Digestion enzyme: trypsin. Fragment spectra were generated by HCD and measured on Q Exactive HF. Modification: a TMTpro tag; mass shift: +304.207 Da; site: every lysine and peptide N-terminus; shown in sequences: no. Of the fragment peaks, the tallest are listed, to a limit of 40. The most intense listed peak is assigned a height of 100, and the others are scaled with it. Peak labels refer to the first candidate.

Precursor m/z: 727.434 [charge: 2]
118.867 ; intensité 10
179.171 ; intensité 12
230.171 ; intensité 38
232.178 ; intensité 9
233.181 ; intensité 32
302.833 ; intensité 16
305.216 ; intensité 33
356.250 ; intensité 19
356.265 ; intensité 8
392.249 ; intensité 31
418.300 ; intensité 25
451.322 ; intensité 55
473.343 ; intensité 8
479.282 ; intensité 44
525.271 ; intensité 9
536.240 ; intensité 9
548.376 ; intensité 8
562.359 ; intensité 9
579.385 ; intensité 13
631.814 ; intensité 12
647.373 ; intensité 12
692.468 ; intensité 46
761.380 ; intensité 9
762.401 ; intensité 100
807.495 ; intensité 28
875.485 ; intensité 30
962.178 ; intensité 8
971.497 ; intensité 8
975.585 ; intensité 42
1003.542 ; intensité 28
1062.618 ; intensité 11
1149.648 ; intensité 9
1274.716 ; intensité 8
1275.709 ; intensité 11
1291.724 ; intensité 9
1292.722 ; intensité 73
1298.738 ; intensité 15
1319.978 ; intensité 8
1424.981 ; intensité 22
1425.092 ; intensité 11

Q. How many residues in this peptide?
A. 8 amino acid residues.

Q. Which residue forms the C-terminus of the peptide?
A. That is lysine (K).

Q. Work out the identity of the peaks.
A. 451.32 [y1 +K], 579.39 [y2 +Q], 692.47 [y3 +L], 807.50 [y4 +D], 975.59 [y6 +PA], 1062.62 [y7 +S], 392.25 [b1 +S], 479.28 [b2 +S], 647.37 [b4 +PA], 762.40 [b5 +D], 875.49 [b6 +L], 1003.54 [b7 +Q], 562.36 [y2-NH3], 525.27 [internal PADLQ], 305.22 [whole tag]

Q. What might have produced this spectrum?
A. SSPADLQK
Estimated confidence: firm

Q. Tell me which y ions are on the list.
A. y1, y2, y3, y4, y6 and y7.

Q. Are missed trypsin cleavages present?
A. Missed cleavages: none.